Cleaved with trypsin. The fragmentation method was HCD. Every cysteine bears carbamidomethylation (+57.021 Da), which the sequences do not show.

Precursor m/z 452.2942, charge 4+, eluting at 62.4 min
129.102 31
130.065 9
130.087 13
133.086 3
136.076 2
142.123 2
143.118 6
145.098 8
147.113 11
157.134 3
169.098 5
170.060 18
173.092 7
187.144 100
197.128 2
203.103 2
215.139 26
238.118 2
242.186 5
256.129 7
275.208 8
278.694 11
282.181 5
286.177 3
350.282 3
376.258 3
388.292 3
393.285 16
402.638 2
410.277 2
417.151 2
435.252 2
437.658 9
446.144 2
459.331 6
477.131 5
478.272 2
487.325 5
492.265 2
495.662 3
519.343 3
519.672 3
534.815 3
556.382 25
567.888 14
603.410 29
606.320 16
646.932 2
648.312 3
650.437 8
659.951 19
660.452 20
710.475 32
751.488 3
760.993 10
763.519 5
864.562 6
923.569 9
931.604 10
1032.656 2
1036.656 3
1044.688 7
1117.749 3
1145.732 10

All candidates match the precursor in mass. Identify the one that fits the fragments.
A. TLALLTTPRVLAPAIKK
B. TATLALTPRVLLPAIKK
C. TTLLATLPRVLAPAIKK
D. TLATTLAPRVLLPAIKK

TLATTLAPRVLLPAIKK, listed as D.

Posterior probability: 0.99
Peaks accounted for: 147.113 = y1+ +K, 275.208 = y2+ +K, 388.292 = y3+ +I, 459.331 = y4+ +A, 556.382 = y5+ +P, 278.694 = y5++, 567.888 = y10++, 603.410 = y11++ +A, 659.951 = y12++ +L, 710.475 = y13++ +T, 760.993 = y14++ +T, 215.139 = b2+ +TL, 286.177 = b3+ +A, 129.102 = y1-H2O+, 130.087 = y1-NH3+, 1117.749 = y10-NH3+, 197.128 = b2-H2O+, 187.144 = a2+, 145.098 = internal-AT-CO, 169.098 = internal-AP, 173.092 = internal-AT, 203.103 = internal-TT, 242.186 = internal-IK, 282.181 = internal-LAP, 410.277 = internal-PAIK, 660.452 = y12++ isotope